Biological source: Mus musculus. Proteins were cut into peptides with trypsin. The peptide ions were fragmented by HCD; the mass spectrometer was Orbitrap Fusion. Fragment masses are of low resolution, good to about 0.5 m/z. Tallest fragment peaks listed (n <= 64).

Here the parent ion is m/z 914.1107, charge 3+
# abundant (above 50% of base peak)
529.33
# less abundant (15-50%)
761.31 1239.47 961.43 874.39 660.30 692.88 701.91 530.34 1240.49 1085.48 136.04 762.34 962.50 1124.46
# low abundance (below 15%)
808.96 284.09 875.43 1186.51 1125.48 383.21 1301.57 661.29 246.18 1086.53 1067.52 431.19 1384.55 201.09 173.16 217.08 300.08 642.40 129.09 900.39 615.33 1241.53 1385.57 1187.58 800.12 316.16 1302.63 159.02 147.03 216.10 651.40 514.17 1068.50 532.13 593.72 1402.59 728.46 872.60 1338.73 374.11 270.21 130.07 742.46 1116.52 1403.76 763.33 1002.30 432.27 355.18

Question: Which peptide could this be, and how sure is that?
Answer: ASQSQLFHSVTDTVDYSLTMPGEVK
P(correct): 99%
Other contenders: none in contention

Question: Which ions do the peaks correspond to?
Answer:
mz,ion
529.33,y5
761.31,y7
1239.47,y11
961.43,y9
874.39,y8
660.30,y6
692.88,b13-H2O 2+
701.91,b13 2+
530.34,y5 13C
1240.49,y11 13C
1085.48,b10
136.04,immonium Y
962.50,y9 13C
1124.46,y10
808.96,b15 2+
875.43,y8 13C
1186.51,b11
1125.48,y10 13C
1301.57,b12
661.29,y6 13C
246.18,y2
1086.53,b10 13C
1067.52,b10-H2O
1384.55,b13-H2O
217.08,y4 2+
129.09,y1-H2O
615.33,b6
1187.58,b11 13C
1302.63,b12 13C
159.02,b2
147.03,y1
651.40,b12 2+
593.72,b11 2+
1402.59,b13
1338.73,y12
374.11,b4
742.46,b14-H2O 2+
1403.76,b13 13C

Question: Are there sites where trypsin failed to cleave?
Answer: None present.

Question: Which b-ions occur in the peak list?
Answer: b2, b4, b6, b10, b11, b12, b13 and b15.

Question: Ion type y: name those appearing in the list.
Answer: y1, y2, y4, y5, y6, y7, y8, y9, y10, y11 and y12.